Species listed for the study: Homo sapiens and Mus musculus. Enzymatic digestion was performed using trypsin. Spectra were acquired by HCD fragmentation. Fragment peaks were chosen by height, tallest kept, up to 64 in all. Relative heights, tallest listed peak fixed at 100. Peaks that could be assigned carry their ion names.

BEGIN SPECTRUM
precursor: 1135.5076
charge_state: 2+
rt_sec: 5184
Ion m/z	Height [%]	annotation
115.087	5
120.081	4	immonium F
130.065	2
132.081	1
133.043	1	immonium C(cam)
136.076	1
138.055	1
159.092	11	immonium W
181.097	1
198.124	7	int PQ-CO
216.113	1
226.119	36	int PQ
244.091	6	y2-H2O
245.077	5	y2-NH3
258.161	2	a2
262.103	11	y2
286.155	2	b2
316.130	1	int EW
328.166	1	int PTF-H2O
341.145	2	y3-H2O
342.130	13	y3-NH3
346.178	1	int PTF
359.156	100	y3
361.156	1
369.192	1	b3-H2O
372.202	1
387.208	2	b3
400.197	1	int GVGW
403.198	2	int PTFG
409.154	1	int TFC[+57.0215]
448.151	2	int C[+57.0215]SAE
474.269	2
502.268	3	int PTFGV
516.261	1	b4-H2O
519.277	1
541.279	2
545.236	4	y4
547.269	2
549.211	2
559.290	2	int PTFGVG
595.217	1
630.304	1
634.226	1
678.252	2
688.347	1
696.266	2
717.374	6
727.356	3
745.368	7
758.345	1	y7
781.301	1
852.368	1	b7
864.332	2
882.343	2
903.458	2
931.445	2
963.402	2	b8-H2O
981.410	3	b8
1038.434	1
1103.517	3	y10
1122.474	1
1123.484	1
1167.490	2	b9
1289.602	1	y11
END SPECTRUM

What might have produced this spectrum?
WVTFC[+57.0215]SAEWPTFGVGWPQD, probability 99%

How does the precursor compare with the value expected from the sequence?
The deviation from the calculated m/z of 1135.5042 is +3.0 ppm.